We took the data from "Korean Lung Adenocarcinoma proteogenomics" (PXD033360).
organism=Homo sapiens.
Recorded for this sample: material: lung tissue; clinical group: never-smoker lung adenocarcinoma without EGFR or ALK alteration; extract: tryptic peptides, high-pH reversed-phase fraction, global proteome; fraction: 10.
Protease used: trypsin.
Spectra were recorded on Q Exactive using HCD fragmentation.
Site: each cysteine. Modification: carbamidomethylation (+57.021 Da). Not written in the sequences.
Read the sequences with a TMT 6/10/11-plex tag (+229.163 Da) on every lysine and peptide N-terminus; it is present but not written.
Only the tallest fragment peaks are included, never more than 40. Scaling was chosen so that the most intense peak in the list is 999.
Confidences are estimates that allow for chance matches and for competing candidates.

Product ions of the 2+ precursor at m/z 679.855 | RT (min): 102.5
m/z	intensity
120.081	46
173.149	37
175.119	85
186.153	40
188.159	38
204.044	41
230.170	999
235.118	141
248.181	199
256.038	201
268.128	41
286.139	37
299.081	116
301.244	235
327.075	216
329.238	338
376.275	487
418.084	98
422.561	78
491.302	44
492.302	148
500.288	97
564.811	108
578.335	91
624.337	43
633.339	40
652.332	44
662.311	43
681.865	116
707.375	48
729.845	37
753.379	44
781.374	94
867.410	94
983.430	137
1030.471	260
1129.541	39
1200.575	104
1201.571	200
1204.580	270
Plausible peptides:
1) VYCESDK (prob. 99%)
Theoretical neutral mass: 1357.6953 Da
Share of listed intensity explained: 56%
Cleavages seen: 6 of 6
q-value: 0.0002
Protein: Nucleosome-remodeling factor subunit BPTF (BPTF, Q12830)
Protein positions: 332-338
Taxon: Homo sapiens
Precursor neutral mass: 1357.695 Da
Order not fixed by the main ion series: none
Peak labels:
- tag ion, 230.170
- a1, 301.244
- b1, 329.238
- y1, 376.275
- y2, 491.302
- b2, 492.302
- y3, 578.335
- a3, 624.337
- b3, 652.332
- y4, 707.375
- a4, 753.379
- b4, 781.374
- y5, 867.410
- b6, 983.430
- y6, 1030.471